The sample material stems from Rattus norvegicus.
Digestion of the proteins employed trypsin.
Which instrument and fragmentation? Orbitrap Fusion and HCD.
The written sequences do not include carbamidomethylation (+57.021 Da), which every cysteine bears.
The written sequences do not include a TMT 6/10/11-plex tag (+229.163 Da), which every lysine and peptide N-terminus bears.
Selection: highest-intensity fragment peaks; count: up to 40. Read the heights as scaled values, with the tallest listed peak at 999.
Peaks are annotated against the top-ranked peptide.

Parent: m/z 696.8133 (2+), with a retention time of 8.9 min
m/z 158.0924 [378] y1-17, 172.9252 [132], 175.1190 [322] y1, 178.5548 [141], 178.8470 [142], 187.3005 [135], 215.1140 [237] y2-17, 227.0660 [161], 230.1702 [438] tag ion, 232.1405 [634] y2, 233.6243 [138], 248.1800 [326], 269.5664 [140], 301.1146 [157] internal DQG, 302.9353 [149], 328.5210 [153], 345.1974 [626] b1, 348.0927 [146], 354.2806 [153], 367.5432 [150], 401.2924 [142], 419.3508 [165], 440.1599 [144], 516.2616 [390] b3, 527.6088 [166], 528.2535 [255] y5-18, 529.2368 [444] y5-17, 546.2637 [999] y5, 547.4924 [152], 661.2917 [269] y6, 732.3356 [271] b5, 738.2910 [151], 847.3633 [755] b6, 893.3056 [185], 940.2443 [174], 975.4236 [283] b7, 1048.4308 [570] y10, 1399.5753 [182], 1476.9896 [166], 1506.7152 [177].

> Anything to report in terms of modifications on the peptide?
No, none.

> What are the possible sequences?
#1 DGNSEDQGEGR (99%)

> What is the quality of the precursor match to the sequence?
Theoretical m/z = 696.8131, thus error = +0.3 ppm.

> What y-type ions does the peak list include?
y1, y2, y5, y6 and y10.

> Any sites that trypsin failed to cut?
There are none.

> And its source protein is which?
Protein phosphatase 1 regulatory subunit 1B (Ppp1r1b, Q6J4I0), residues 175 to 185.